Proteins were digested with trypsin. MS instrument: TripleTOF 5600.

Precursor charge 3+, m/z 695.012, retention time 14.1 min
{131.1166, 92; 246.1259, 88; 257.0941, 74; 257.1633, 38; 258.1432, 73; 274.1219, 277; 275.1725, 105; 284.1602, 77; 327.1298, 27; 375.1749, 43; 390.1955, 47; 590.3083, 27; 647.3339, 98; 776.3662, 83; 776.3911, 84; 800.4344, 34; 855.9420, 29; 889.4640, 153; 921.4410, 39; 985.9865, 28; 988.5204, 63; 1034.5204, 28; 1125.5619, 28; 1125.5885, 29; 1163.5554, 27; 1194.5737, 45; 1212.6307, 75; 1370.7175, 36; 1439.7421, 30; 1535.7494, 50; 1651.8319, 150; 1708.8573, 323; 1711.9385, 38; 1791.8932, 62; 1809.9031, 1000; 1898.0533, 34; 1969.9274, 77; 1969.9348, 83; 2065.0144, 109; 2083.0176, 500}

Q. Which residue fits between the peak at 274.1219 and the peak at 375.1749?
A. The spacing of 101.0530 matches threonine (T), whose residue mass is 101.0477.

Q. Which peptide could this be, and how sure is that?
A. {"LC(cam)TGPDNLSHVIEGSIDQK": "99%"}

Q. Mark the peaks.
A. a2 at 246.1259, y2-NH3 at 258.1432, b2 at 274.1219, y2 at 275.1725, PDN internal at 327.1298, b3 at 375.1749, y3 at 390.1955, y5 at 590.3083, y6 at 647.3339, y7 at 776.3662, y8 at 889.4640, y9 at 988.5204, y10 at 1125.5885, b11 at 1194.5737, y11 at 1212.6307, y13 at 1439.7421, y15 at 1651.8319, y16 at 1708.8573, y17-H2O at 1791.8932, y17 at 1809.9031, y18 at 1969.9274, p at 2083.0176

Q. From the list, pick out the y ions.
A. y2, y3, y5, y6, y7, y8, y9, y10, y11, y13, y15, y16, y17 and y18.

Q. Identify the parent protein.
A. Cupin-like domain protein (CFBP3840_03794, A0A2K4WY54), residues 53 to 71 (not unique: other genes encoding it, 3).

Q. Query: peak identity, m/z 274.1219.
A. The m/z 274.1219 peak is b2, meaning the first 2 residues (LC), charge 1+.

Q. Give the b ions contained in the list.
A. b2, b3 and b11.